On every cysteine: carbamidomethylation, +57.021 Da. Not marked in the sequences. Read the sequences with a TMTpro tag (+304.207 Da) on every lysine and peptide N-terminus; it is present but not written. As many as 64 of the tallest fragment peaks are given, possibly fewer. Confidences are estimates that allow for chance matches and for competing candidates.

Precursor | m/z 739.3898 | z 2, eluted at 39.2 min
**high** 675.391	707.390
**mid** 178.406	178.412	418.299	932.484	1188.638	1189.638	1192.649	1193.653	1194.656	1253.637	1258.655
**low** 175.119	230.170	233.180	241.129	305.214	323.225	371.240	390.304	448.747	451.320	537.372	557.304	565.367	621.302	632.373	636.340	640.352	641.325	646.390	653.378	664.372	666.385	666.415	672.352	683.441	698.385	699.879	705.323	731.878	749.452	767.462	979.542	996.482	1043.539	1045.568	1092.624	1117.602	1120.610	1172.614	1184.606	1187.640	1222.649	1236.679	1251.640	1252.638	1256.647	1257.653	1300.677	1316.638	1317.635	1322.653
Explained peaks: 175.119: y1, 418.299: b1, 565.367: b2, 666.415: b3, 767.462: b4, 1043.539: b6, 371.240: y3-CH4SO, 996.482: y8-CH4SO, 749.452: b4-H2O, 979.542: b6-CH4SO, 1092.624: b7-CH4SO, 390.304: a1, 537.372: a2, 707.390: p-CH4SO 2+, 305.214: whole tag
Top hit: LFTTM[Oxidation]ELM[Oxidation]R
Conf.: highly likely, 90%
Other candidates: -
Modifications: oxidation on M5 and oxidation on M8
Molecular formula: C58[13C]7H109N13[15N]2O19S2
Theoretical neutral mass: 1476.7641 Da
Backbone bonds with an ion: 6 of 8
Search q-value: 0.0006
Protein match: 26S proteasome non-ATPase regulatory subunit 12 (PSMD12, O00232)
Protein positions: 308-316
Precursor neutral mass: 1476.765 Da

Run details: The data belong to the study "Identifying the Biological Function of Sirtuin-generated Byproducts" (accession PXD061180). Origin (species): Homo sapiens. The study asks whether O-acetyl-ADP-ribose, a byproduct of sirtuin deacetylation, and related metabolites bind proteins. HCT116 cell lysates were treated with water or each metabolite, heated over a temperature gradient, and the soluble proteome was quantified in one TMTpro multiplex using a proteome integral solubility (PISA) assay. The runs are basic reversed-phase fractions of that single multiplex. The sample: strain: HCT116; material: cell lysate; extract: soluble fraction after 48-58 °C heat gradient; multiplexed treatments: water control, O-acetyl-ADP-ribose, ADP-ribose, nicotinamide, NAD, AMP (1 mM each). The proteins had been digested by trypsin. Instrument: Orbitrap Fusion Lumos; fragmentation: HCD.